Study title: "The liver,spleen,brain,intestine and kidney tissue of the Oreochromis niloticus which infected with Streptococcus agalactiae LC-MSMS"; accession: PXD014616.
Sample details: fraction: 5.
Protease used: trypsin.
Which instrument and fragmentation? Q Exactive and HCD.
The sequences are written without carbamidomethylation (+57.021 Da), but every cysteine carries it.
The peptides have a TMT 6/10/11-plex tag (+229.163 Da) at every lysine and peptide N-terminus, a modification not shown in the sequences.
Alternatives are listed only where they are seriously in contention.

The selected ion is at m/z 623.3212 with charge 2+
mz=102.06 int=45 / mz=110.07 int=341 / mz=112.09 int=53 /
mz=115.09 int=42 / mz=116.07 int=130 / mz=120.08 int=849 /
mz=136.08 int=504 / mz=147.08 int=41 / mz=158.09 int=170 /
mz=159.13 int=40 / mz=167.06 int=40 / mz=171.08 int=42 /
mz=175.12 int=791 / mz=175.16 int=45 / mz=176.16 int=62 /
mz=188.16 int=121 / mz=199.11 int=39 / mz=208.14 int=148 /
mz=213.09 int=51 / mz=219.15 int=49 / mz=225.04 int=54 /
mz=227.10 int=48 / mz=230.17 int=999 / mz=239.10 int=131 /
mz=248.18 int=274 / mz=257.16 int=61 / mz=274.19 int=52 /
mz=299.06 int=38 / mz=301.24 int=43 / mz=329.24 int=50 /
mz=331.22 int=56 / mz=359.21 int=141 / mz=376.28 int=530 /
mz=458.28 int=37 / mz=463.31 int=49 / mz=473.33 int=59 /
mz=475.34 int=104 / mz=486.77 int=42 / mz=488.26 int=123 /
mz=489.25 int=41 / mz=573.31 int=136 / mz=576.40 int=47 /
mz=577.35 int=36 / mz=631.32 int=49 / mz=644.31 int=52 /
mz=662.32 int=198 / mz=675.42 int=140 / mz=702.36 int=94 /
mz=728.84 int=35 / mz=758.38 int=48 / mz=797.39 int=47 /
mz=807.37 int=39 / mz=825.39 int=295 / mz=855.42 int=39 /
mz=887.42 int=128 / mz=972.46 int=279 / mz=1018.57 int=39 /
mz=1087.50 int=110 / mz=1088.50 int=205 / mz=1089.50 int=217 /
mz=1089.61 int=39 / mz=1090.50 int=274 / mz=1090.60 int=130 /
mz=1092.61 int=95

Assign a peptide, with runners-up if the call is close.
EESSYFVR
ID confidence: 98%

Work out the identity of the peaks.
230.17 [intact tag] | 120.08 [F immonium] | 175.12 [y1] | 136.08 [Y immonium] | 825.39 [b5] | 972.46 [b6] | 662.32 [b4] | 158.09 [y1-NH3] | 359.21 [b1] | 887.42 [y7] | 488.26 [b2] | 257.16 [y2-NH3] | 331.22 [a1] | 112.09 [R-NH3 immonium] | 274.19 [y2] | 644.31 [b4-H2O] | 758.38 [y6] | 797.39 [a5] | 102.06 [E immonium] | 807.37 [b5-H2O]

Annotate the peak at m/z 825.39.
The peak at m/z 825.39 is b5: the first 5 residues (EESSY), charge 1+.